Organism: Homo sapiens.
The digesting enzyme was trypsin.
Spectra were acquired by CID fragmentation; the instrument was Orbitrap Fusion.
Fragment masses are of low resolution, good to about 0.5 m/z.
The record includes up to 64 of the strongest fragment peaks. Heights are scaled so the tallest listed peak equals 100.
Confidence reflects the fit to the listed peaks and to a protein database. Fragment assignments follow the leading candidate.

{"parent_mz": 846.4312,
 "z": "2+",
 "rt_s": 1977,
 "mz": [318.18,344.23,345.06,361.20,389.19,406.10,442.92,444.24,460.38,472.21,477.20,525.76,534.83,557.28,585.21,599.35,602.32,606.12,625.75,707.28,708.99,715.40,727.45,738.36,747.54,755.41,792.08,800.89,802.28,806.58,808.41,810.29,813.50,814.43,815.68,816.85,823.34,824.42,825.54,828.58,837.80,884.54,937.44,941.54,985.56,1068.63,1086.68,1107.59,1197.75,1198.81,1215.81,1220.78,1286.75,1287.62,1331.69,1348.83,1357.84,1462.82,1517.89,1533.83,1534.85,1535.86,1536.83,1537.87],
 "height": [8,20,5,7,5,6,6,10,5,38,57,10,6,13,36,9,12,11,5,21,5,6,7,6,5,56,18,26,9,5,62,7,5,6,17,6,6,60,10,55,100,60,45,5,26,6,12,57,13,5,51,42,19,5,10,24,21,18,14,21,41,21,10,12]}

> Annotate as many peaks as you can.
318.18	y2-NH3
344.23	b1
389.19	y3-NH3
406.10	y3
444.24	a2
472.21	b2
477.20	y4
557.28	a3
585.21	b3
606.12	y5
707.28	y6
727.45	a4
738.36	b4-NH3
755.41	b4
808.41	y7
837.80	p-H2O^2
884.54	b5
937.44	y8
985.56	b6
1068.63	b7-H2O
1086.68	b7
1107.59	y9
1197.75	b8-H2O
1198.81	b8-H2O 13C
1215.81	b8
1220.78	y10
1286.75	b9
1287.62	b9 13C
1331.69	y11-NH3
1348.83	y11
1357.84	b10
1517.89	b11

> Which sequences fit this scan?
[+229.1629]-NQLK[+42.0106]ETTEAAC[+57.0215]R (near certain, 99%)